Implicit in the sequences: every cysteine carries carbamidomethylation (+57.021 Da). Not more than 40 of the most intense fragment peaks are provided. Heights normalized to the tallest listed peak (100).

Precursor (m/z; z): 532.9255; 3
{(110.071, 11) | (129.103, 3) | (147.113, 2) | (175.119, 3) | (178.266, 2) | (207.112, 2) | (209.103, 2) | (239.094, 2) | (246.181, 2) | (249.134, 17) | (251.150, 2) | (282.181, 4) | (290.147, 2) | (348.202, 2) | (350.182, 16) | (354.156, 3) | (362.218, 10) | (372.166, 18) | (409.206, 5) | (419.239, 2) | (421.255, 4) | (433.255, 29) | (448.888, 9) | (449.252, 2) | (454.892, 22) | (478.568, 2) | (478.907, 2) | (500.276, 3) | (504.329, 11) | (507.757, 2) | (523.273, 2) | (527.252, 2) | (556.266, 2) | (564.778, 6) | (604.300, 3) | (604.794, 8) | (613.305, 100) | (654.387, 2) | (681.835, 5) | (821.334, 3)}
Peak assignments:
imm(H): 110.071
y1: 175.119
a2: 207.112
int(AH): 209.103
b3-H2O: 354.156
b3: 372.166
y12 3+: 409.206
y13 3+: 454.892
y14 3+: 478.568
y14 3+ isotope: 478.907
y10 2+: 507.757
parent-NH3 3+: 527.252
y11-NH3 2+: 556.266
y11 2+: 564.778
y12-H2O 2+: 604.300
y12-NH3 2+: 604.794
y12 2+: 613.305
y13 2+: 681.835
Peptide: YAHPNGNAGSAERPR
Probability: 90%
Modified residues: none | Elemental formula: C66H101N25O22 | Calculated mass: 1595.7553 Da | Bond coverage: 6 of 14 | Taxon: Saccharomyces cerevisiae | Observed mass: 1595.755 Da

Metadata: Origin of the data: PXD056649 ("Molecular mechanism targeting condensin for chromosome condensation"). The sample was sourced from Saccharomyces cerevisiae. The sample: material: recombinant full-length Sgo1 with condensin holo-complex; treatment: BS3 crosslinking; extract: gel band, GluC then trypsin digest. enzyme=trypsin. Measured on Orbitrap Fusion Lumos.